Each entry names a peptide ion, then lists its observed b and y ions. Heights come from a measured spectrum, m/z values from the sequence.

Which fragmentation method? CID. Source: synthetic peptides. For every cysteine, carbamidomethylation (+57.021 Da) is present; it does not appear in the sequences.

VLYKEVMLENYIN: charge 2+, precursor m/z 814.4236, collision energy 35
[691.855 100] <b11++>
[976.554 71] <b8>
[1105.596 69] <b9>
[748.397 62] <b12++>
[863.470 42] <b7>
[732.429 41] <b6>
[765.378 32] <y6>
[652.294 32] <y5>
[896.418 25] <y7>
[1382.702 24] <b11>
[523.251 20] <y4>
[1219.639 15] <b10>
[633.361 14] <b5>
[610.323 13] <b10++>
[708.347 10] <y11++>
[1495.786 4] <b12>
[246.145 4] <y2>
[409.208 4] <y3>
[995.487 4] <y8>
[504.318 3] <b4>
[626.816 3] <y10++>
[1252.624 2] <y10>
[1124.529 2] <y9>
[1415.688 2] <y11>
[376.223 2] <b3>
[553.302 1] <b9++>
[432.238 1] <b7++>
[366.718 1] <b6++>

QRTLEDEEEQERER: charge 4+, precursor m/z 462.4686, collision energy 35
[610.263 100] <y9++>
[488.228 33] <y7++>
[552.749 30] <y8++>
[423.707 22] <y6++>
[674.784 12] <y10++>
[407.178 12] <y9+++>
[314.674 12] <b5++>
[359.186 8] <y5++>
[628.341 8] <b5>
[499.299 8] <b4>
[436.709 6] <b7++>
[372.188 4] <b6++>
[250.153 4] <b4++>
[501.230 4] <b8++>
[368.835 4] <y8+++>
[230.635 3] <y3++>
[629.781 3] <b10++>
[386.215 2] <b3>
[573.603 2] <y13+++>
[175.119 2] <y1>
[295.156 2] <y4++>
[521.569 2] <y12+++>
[743.368 1] <b6>
[565.752 1] <b9++>
[285.167 1] <b2>
[325.821 1] <y7+++>
[558.252 1] <b13+++>
[304.162 1] <y2>
[731.326 1] <y11++>
[781.850 1] <y12++>
[515.238 1] <b12+++>
[197.107 1] <y4+++>
[193.611 1] <b3++>
[872.411 1] <b7>
[1001.453 1] <b8>
[460.263 1] <y3>
[717.364 1] <y5>
[143.087 1] <b2++>
[154.092 1] <y3+++>

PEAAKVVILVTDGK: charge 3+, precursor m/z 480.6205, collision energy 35
[461.292 100] <b9++>
[632.361 89] <y6>
[618.864 83] <b12++>
[519.277 77] <y5>
[204.134 49] <y2>
[607.379 47] <y12++>
[745.445 44] <y7>
[420.209 32] <y4>
[404.750 30] <b8++>
[497.272 28] <b5>
[227.103 23] <b2>
[348.208 22] <b7++>
[808.493 20] <b8>
[671.901 20] <y13++>
[510.826 19] <b10++>
[695.409 17] <b7>
[596.340 16] <b6>
[472.295 16] <y9++>
[369.177 14] <b4>
[298.140 12] <b3>
[298.674 12] <b6++>
[921.577 11] <b9>
[373.226 10] <y7++>
[844.514 9] <y8>
[316.684 7] <y6++>
[561.350 7] <b11++>
[571.861 6] <y11++>
[319.161 6] <y3>
[943.582 4] <y9>
[536.342 3] <y10++>
[260.142 3] <y5++>
[147.113 2] <y1>
[249.140 2] <b5++>
[210.608 2] <y4++>
[1020.645 1] <b10>
[160.084 1] <y3++>
[1121.693 1] <b11>